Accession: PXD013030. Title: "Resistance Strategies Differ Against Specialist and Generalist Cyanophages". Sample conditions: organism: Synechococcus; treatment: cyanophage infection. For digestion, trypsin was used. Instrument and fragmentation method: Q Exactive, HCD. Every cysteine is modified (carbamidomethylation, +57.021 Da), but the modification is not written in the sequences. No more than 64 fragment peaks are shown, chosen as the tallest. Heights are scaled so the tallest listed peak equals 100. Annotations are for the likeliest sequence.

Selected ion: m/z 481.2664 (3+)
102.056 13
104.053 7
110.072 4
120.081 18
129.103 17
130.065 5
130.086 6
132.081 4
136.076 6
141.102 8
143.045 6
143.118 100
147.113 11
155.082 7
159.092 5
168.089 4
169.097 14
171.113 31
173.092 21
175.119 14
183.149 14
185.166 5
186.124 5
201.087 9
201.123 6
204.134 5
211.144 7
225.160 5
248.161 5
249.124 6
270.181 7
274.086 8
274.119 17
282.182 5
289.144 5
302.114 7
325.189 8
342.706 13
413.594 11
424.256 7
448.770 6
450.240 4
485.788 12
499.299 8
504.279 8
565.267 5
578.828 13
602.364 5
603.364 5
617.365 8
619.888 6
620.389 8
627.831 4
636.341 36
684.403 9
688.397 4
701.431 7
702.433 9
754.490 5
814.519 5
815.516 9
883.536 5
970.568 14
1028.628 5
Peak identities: 147.113 [y1] | 754.490 [y6] | 883.536 [y7] | 970.568 [y8] | 485.788 [y8++] | 578.828 [y9++] | 636.341 [y10++] | 171.113 [b2] | 129.103 [y1-H2O] | 130.086 [y1-NH3] | 627.831 [y10-NH3++] | 143.118 [a2] | 102.056 [imm. E] | 159.092 [imm. W]
Best match: GLDWSELRPQLK
Posterior probability: 65%
Alternative assignments: GIDWSELRPQLK, probability 30%
Precursor neutral mass: 1440.777 Da